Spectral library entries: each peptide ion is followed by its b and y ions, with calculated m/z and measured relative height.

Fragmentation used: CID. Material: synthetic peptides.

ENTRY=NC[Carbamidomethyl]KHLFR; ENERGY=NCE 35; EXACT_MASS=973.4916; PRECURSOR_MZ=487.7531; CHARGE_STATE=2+
#ProductMz,Rel. Int.,annotation
175.119,8,y1+
275.081,27,b2+
286.669,5,y4++
322.187,17,y2+
327.163,1,b5++
350.716,13,y5++
400.697,2,b6++
403.176,12,b3+
430.732,31,y6++
435.271,26,y3+
572.330,100,y4+
653.319,8,b5+
700.425,38,y5+
800.387,8,b6+
END

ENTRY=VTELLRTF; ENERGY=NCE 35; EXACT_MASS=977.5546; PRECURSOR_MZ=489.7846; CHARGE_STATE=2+
#ProductMz,Rel. Int.,annotation
166.086,16,y1+
201.123,35,b2+
267.134,32,y2+
268.663,4,y4++
325.205,3,y5++
330.166,14,b3+
356.721,4,b6++
389.727,6,y6++
407.245,16,b7++
423.235,52,y3+
440.250,18,y7++
443.250,31,b4+
536.319,70,y4+
556.334,18,b5+
649.403,47,y5+
712.435,37,b6+
778.446,100,y6+
813.483,27,b7+
879.493,12,y7+
END

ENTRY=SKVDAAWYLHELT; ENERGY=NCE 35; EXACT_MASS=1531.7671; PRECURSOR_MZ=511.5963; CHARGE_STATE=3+
#ProductMz,Rel. Int.,annotation
216.134,4,b2+
286.656,2,b6++
315.203,1,b3+
379.695,12,b7++
388.203,2,y6++
430.230,2,b4+
461.227,6,b8++
481.243,8,y7++
501.267,2,b5+
516.761,3,y8++
572.304,12,b6+
586.298,3,b10++
612.335,3,y5+
650.820,31,b11++
707.362,100,b12++
758.383,9,b7+
775.398,3,y6+
921.446,2,b8+
END

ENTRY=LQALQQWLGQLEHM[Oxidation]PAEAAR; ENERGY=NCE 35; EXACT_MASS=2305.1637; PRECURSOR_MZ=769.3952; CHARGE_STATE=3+
#ProductMz,Rel. Int.,annotation
242.150,4,b2+
313.187,6,b3+
426.271,3,b4+
449.714,1,y8++
514.235,1,y9++
554.330,2,b5+
570.777,5,y10++
614.326,4,y6+
634.806,3,y11++
663.317,19,y12++
682.388,3,b6+
719.859,10,y13++
761.361,6,y7+
812.899,20,y14++
868.468,10,b7+
876.928,18,y15++
895.456,1,b15++
898.420,1,y8+
940.957,30,y16++
981.552,5,b8+
995.496,1,b17++
997.499,26,y17++
1027.463,1,y9+
1033.018,100,y18++
1038.573,3,b9+
1097.047,2,y19++
END

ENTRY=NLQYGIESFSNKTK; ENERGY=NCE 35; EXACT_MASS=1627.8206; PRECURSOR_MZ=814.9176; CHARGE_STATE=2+
#ProductMz,Rel. Int.,annotation
248.160,4,y2+
356.193,32,b3+
376.255,4,y3+
406.219,1,y7++
490.298,8,y4+
519.256,15,b4+
555.793,3,y10++
576.278,5,b5+
577.330,21,y5+
637.325,11,y11++
689.362,11,b6+
701.354,46,y12++
724.399,18,y6+
741.865,2,b13++
757.896,25,y13++
818.404,1,b7+
905.436,5,b8+
940.473,71,y8+
1052.505,3,b9+
1053.557,22,y9+
1110.579,100,y10+
1139.537,2,b10+
1253.580,1,b11+
1273.642,97,y11+
1381.675,5,b12+
1401.701,14,y12+
1482.722,6,b13+
END

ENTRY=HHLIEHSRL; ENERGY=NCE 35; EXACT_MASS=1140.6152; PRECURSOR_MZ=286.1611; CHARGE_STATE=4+
#ProductMz,Rel. Int.,annotation
130.075,4,b3+++
138.066,44,b2++
194.608,4,b3++
251.150,4,b4++
252.145,7,y6+++
256.651,100,y4++
275.125,93,b2+
315.672,11,b5++
321.172,22,y5++
335.526,4,y8+++
337.514,33,b8+++
375.235,67,y3+
377.714,100,y6++
384.201,7,b6++
388.209,7,b3+
434.256,37,y7++
512.294,4,y4+
END

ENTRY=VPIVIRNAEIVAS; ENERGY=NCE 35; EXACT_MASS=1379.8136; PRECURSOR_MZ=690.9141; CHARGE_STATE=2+
#ProductMz,Rel. Int.,annotation
276.155,2,y3+
310.213,3,b3+
389.239,1,y4+
496.798,10,b9++
518.282,2,y5+
553.340,100,b10++
589.319,48,y6+
602.874,90,b11++
638.393,64,b12++
859.463,2,y8+
863.546,4,b8+
972.547,2,y9+
992.589,12,b9+
1071.616,2,y10+
1105.673,31,b10+
1204.741,7,b11+
END

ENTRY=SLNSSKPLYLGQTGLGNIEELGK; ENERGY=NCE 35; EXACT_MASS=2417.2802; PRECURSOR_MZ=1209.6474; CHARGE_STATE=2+
#ProductMz,Rel. Int.,annotation
402.198,1,b4+
446.261,3,y4+
489.230,3,b5+
575.304,6,y5+
617.325,3,b6+
688.388,4,y6+
714.378,1,b7+
802.430,4,y7+
827.462,5,b8+
859.452,17,y8+
901.488,4,y17++
922.499,1,b18++
965.536,14,y18++
972.536,7,y9+
990.525,10,b9+
1009.052,6,y19++
1029.557,18,y10+
1051.542,2,b20++
1052.568,10,y20++
1103.609,19,b10+
1109.589,14,y21++
1130.605,18,y11+
1136.595,2,b22++
1160.631,4,b11+
1258.664,3,y12+
1288.690,8,b12+
1315.685,45,y13+
1389.737,8,b13+
1428.769,30,y14+
1446.759,3,b14+
1559.843,10,b15+
1591.833,21,y15+
1616.864,3,b16+
1704.917,3,y16+
1730.907,5,b17+
1801.969,100,y17+
1843.991,7,b18+
1930.064,3,y18+
1973.034,8,b19+
END

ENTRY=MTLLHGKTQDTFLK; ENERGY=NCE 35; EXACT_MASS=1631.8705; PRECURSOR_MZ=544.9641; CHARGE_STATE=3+
#ProductMz,Rel. Int.,annotation
233.095,8,b2+
260.197,2,y2+
346.180,7,b3+
376.203,1,y6++
391.223,3,b7++
407.265,2,y3+
426.727,4,y7++
441.747,4,b8++
459.264,4,b4+
490.774,5,y8++
505.776,4,b9++
508.313,22,y4+
519.285,18,y9++
563.290,9,b10++
587.814,43,y10++
596.323,8,b5+
613.814,1,b11++
623.340,7,y5+
644.356,48,y11++
653.344,2,b6+
687.348,6,b12++
700.898,100,y12++
743.890,13,b13++
751.398,100,y6+
781.439,4,b7+
852.446,6,y7+
1037.563,3,y9+
END